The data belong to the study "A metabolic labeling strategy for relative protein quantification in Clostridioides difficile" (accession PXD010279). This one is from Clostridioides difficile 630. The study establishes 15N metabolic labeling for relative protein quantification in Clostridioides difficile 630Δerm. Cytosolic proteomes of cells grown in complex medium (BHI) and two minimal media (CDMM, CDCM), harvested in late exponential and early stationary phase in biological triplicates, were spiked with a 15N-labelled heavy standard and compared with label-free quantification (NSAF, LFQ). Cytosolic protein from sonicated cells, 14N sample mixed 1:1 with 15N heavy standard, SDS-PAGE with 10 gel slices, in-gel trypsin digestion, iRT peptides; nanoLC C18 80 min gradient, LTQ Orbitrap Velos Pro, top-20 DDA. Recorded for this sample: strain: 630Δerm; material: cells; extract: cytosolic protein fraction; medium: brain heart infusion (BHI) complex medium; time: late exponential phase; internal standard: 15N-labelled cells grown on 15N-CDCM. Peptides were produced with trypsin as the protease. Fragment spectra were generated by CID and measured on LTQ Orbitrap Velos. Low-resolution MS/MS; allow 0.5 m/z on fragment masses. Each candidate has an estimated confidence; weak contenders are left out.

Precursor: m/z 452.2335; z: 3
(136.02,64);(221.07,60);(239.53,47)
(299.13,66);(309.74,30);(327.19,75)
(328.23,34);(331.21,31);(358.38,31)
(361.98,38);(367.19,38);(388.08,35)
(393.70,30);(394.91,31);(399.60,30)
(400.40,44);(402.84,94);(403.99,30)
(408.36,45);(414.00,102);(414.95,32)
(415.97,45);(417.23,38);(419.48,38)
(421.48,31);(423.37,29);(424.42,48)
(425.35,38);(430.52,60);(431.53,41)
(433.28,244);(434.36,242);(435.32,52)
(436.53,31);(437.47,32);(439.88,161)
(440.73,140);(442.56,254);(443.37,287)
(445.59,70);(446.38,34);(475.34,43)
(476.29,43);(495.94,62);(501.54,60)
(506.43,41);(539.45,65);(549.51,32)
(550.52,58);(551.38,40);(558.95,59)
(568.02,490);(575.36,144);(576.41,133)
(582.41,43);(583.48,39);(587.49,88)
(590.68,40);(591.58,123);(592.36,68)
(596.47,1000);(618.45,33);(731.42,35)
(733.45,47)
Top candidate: YGGSSVADTEKIK [very high]
Mods: none; Formula: C58H95N15O22; Monoisotopic mass: 1353.6776 Da; Error: +0.8 ppm; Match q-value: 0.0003; Precursor neutral mass: 1353.679 Da; Stretches of unproven order: G3-V6, T9-K13
Fragment matches: y5 = 618.45; y6 = 733.45; y7^2 = 402.84; y11^2 = 568.02; y12^2 = 596.47; b2 = 221.07; y8-H2O^2 = 443.37; y12-H2O^2 = 587.49